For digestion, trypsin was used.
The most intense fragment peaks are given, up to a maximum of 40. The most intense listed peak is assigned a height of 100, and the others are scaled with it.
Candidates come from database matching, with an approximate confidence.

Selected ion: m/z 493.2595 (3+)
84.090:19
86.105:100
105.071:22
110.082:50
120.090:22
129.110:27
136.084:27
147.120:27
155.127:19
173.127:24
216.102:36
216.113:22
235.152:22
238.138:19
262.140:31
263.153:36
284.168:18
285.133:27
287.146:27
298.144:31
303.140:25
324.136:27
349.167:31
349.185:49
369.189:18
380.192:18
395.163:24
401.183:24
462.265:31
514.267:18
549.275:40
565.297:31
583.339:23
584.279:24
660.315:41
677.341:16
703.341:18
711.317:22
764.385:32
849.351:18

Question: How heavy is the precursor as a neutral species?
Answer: Mass (neutral) 1476.757 Da, computed as (m/z − 1.00728) × 3.

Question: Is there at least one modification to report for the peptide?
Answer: The answer is no.

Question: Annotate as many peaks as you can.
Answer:
b2 216.102
y2 262.140
y3 349.167
b4 401.183
y4 462.265
b5 514.267
b6-NH3 584.279
y6-NH3 660.315
y6 677.341
y7 764.385

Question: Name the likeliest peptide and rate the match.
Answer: SQANLSISQSLSDK
How sure: secure